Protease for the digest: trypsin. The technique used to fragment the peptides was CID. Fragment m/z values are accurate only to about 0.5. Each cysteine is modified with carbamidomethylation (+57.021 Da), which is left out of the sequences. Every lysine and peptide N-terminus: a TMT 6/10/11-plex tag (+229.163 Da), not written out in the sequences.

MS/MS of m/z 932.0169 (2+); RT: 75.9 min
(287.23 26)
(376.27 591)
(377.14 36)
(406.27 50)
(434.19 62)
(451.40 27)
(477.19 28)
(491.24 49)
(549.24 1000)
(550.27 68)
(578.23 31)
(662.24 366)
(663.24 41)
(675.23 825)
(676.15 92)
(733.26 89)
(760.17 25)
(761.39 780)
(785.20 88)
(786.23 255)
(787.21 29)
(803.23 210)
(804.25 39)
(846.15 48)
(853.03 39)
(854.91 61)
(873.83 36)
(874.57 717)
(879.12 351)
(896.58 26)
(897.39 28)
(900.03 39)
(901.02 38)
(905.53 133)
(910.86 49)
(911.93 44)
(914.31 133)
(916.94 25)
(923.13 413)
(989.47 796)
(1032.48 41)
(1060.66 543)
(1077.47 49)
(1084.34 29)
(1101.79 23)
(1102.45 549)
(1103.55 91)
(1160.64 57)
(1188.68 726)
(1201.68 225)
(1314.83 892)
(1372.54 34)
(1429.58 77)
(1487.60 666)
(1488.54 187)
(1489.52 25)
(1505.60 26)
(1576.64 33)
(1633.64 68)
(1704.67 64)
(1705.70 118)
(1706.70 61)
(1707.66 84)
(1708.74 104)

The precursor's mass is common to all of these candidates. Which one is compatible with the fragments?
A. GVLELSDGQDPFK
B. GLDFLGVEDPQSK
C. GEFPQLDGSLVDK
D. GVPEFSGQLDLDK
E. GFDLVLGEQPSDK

E: GFDLVLGEQPSDK. b and y ions that find a matching peak: 4 for A, 9 for B, 8 for C, 7 for D and 21 for E.

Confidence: confident
Labelled peaks: [(287.23, "b1"), (376.27, "y1"), (377.14, "y1 iso1"), (406.27, "a2"), (434.19, "b2"), (491.24, "y2"), (549.24, "b3"), (550.27, "b3 iso1"), (578.23, "y3"), (662.24, "b4"), (663.24, "b4 iso1"), (675.23, "y4"), (676.15, "y4 iso1"), (733.26, "a5"), (761.39, "b5"), (785.20, "y5-H2O"), (786.23, "y5-NH3"), (787.21, "y5-NH3 iso1"), (803.23, "y5"), (804.25, "y5 iso1"), (874.57, "b6"), (914.31, "y6-H2O"), (923.13, "prec-H2O²⁺"), (989.47, "y7"), (1032.48, "a8"), (1060.66, "b8"), (1102.45, "y8"), (1103.55, "y8 iso1"), (1160.64, "a9"), (1188.68, "b9"), (1201.68, "y9"), (1314.83, "y10"), (1372.54, "b11"), (1429.58, "y11"), (1487.60, "b12"), (1488.54, "b12 iso1"), (1576.64, "y12")]